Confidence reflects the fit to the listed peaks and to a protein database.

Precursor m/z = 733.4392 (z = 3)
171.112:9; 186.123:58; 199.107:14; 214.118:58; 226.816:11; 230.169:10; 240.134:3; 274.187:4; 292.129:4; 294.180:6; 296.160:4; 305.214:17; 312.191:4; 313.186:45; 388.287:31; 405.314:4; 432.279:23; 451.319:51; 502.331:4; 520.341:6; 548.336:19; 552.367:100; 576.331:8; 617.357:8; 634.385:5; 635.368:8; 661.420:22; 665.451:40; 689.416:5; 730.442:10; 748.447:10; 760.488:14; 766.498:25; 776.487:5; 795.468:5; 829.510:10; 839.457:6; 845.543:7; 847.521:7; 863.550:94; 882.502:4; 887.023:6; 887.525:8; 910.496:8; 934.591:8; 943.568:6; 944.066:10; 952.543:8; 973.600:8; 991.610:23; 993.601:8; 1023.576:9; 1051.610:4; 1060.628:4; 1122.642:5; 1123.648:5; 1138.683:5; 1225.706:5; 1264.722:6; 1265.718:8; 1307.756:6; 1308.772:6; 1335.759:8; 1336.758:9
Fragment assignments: 451.319 = y1 +K[+304.2071], 552.367 = y2 +T, 665.451 = y3 +I, 766.498 = y4 +T, 863.550 = y5 +P, 432.279 = y5++, 934.591 = y6 +A, 991.610 = y7 +G, 1138.683 = y8 +F, 1225.706 = y9 +S, 829.510 = y10++ +K[+304.2071], 887.023 = y11++ +D, 943.568 = y12++ +L, 214.118 = b2 +NV, 313.186 = b3 +V, 973.600 = b6 +LDK[+304.2071], 1060.628 = b7 +S, 1264.722 = b9 +FG, 1335.759 = b10 +A, 845.543 = y5-H2O, 296.160 = b3-NH3, 186.123 = a2, 1307.756 = a10, 171.112 = int PT-CO, 199.107 = int PT, 292.129 = int SFG, 294.180 = int PTI-H2O, 312.191 = int PTI, 502.331 = int K[+304.2071]S-H2O, 520.341 = int K[+304.2071]S, 548.336 = int DK[+304.2071], 617.357 = int DK[+304.2071]S-H2O, 635.368 = int DK[+304.2071]S, 661.420 = int LDK[+304.2071], 748.447 = int LDK[+304.2071]S, 760.488 = int VLDK[+304.2071], 305.214 = cleaved tag, 887.525 = y11++ isotope, 944.066 = y12++ isotope, 1265.718 = b9 isotope, 1336.758 = b10 isotope
Candidate: NVVLDK[+304.2071]SFGAPTITK[+304.2071], probability 99%
Formula: C88[13C]14H170N20[15N]4O28
Backbone bonds with an ion: 13 of 14
Measured neutral mass: 2197.296 Da
Order taken from the database: N1-V2

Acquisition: Proteins were cut into peptides with trypsin. Spectra from Orbitrap Fusion Lumos.